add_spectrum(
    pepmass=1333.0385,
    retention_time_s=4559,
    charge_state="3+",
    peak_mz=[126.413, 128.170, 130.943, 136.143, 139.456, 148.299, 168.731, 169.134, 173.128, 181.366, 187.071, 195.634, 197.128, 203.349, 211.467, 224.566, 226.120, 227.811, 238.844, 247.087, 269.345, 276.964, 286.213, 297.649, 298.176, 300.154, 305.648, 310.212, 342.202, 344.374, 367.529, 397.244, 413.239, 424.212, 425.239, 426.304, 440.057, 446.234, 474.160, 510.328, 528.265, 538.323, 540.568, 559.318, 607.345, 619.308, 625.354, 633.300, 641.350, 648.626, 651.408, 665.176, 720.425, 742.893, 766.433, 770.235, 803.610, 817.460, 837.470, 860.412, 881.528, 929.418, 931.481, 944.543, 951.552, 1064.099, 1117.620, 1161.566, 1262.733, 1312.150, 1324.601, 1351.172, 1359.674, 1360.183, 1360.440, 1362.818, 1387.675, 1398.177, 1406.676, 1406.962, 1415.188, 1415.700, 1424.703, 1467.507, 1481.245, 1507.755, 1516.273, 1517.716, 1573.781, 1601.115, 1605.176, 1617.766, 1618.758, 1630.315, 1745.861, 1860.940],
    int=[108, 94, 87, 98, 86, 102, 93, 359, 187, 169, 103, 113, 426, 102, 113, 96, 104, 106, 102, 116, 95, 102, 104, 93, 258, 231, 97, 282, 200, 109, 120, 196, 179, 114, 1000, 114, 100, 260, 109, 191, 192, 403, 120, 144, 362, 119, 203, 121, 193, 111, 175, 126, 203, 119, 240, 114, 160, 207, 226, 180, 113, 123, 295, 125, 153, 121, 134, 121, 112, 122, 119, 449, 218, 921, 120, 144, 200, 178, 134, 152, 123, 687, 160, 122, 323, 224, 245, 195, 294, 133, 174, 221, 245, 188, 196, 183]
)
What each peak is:
mz,ion
446.23,y4
559.32,y5
931.48,y8
1387.68,y12
1617.77,y14
1745.86,y15
1360.18,y24²⁺
1516.27,y27²⁺
1573.78,y28²⁺
1630.32,y29²⁺
298.18,b3
397.24,b4
510.33,b5
625.35,b6
1351.17,y24-H2O²⁺
1415.19,y25-H2O²⁺
1415.70,y25-NH3²⁺
1507.76,y27-NH3²⁺
607.35,b6-H2O
720.43,b7-H2O
173.13,a2
300.15,internal-IDA
310.21,internal-LPV
342.20,internal-LDL
413.24,internal-LIDA
425.24,internal-PVLD
538.32,internal-PVLDL
651.41,internal-PVLDLI
1618.76,y14 isotope
Best match: SLPVLDLIDAIQPGSIN[Deamidated]YDLLKTENLNDDEKLNNAK, probability 0.60; alternatively SLPVLDLIDAIQ[Deamidated]PGSINYDLLKTENLNDDEKLNNAK, probability 0.25
These differ only in where the modification sits.
Protein's organism: Homo sapiens | Neutral mass: 3996.094 Da

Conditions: The sample under study is from Homo sapiens. The sample: clinical group: histologically normal; time: adult; material: natural killer cells; extract: basic reversed-phase peptide fractionation; method: basic reversed-phase fractionation, LTQ Orbitrap Elite; fraction: 10. Fragmentation = HCD.